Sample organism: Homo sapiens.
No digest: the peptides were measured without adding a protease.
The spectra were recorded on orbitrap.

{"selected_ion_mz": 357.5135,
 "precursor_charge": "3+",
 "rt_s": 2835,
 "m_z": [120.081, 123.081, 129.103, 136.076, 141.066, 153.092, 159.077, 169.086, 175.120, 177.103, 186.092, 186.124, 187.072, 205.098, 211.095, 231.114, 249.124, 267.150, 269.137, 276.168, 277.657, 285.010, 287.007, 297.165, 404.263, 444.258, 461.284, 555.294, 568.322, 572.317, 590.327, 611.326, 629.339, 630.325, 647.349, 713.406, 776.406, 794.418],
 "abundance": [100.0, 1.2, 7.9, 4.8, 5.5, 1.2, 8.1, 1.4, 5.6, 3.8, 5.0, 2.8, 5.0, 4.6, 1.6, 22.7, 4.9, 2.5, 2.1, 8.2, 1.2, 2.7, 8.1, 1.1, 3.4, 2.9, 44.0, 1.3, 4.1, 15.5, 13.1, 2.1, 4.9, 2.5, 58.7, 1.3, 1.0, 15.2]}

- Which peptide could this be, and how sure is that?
  1) EFFGEGKTR 0.99

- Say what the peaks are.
  immonium F at 120.081, GE-CO internal at 159.077, y1 at 175.120, FG-CO internal at 177.103, GK internal at 186.124, GE internal at 187.072, FG internal at 205.098, a2 at 249.124, y2 at 276.168, y3 at 404.263, y4-NH3 at 444.258, y4 at 461.284, y5-H2O at 572.317, y5 at 590.327, y6-H2O at 629.339, y6-NH3 at 630.325, y6 at 647.349, y7-H2O at 776.406, y7 at 794.418

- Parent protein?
  Double-stranded RNA-binding protein Staufen homolog 2 (STAU2, Q9NUL3), residues 156 to 164.